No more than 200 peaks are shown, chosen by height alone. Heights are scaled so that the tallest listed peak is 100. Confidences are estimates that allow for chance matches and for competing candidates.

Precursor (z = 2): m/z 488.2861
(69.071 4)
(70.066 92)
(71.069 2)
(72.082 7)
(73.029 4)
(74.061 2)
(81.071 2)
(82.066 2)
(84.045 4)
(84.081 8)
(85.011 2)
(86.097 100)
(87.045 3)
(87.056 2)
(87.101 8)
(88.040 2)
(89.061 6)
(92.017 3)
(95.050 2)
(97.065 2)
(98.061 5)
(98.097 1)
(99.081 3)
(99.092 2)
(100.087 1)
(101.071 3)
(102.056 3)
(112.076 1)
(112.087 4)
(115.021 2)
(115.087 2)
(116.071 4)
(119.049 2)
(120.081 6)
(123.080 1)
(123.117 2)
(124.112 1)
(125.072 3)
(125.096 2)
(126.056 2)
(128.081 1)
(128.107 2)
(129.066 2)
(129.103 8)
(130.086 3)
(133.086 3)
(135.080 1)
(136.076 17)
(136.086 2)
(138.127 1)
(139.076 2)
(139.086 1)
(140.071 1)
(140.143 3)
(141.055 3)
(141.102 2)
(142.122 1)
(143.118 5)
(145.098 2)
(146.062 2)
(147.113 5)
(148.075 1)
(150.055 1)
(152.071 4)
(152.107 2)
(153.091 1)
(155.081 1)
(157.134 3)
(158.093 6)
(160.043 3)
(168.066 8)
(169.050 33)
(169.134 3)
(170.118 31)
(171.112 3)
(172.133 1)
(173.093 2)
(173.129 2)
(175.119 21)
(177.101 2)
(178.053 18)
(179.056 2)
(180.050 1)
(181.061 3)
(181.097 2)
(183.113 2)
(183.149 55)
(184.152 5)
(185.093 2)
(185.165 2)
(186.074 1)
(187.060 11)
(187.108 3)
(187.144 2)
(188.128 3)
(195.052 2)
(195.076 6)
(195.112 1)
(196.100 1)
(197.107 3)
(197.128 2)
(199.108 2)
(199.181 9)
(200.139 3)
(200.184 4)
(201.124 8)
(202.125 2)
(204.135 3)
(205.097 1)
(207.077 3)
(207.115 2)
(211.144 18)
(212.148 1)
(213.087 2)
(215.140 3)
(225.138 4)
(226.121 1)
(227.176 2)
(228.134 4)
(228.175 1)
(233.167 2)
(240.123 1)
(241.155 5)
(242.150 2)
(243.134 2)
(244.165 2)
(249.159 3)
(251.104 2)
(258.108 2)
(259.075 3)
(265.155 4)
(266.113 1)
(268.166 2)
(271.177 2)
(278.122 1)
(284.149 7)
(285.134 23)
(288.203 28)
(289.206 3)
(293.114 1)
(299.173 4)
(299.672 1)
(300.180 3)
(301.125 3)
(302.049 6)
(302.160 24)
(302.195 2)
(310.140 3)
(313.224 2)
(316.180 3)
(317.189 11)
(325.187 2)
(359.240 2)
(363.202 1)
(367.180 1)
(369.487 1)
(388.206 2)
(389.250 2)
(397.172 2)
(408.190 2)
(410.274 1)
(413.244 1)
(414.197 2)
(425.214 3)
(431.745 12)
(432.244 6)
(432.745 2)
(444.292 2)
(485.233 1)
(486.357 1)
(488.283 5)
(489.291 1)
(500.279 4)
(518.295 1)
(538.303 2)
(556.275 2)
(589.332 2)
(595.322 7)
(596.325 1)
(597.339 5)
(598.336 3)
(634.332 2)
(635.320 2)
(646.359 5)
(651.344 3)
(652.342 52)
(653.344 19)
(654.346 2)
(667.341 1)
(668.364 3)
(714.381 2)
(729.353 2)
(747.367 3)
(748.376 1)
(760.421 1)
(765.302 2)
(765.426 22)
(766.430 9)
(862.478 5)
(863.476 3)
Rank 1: IPIGGIYSR
How sure: secure
Modifications: none
Formula: C45H74N12O12
Calculated monoisotopic mass: 974.5549 Da
Mass error: +2.8 ppm
Backbone bonds with an ion: 7 of 8
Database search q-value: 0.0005
Precursor neutral mass: 974.558 Da
Matched peaks: 70.066 -> Imm-P; 71.069 -> Imm-P iso1; 86.097 -> Imm-L/I; 87.101 -> Imm-L/I iso1; 112.087 -> Imm-R-NH3; 136.076 -> Imm-Y; 143.118 -> int. IG-CO; 158.093 -> y1-NH3+; 171.112 -> int. IG; 175.119 -> y1+; 183.149 -> a2+; 184.152 -> a2+ iso1; 211.144 -> b2+; 212.148 -> b2+ iso1; 228.134 -> int. IGG; 251.104 -> int. YS; 268.166 -> int. PIG; 325.187 -> int. PIGG; 408.190 -> y3-NH3+; 425.214 -> y3+; 431.745 -> y8++; 432.244 -> y8++ iso1; 432.745 -> y8++ iso2; 488.283 -> p++; 538.303 -> y4+; 595.322 -> y5+; 596.325 -> y5+ iso1; 634.332 -> y6-H2O+; 635.320 -> y6-NH3+; 652.342 -> y6+; 653.344 -> y6+ iso1; 654.346 -> y6+ iso2; 765.426 -> y7+; 766.430 -> y7+ iso1; 862.478 -> y8+; 863.476 -> y8+ iso1

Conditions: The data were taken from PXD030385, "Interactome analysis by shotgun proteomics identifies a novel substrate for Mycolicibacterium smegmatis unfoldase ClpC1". Origin (species): Mycolicibacterium smegmatis MC2 155. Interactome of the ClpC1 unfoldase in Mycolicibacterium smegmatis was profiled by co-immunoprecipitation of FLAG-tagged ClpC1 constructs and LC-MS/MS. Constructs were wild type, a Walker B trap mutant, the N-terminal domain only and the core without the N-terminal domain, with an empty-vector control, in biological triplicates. Sample details: strain: MC2155; treatment: anti-FLAG co-immunoprecipitation. Cleavage enzyme: trypsin. Measured on Q Exactive.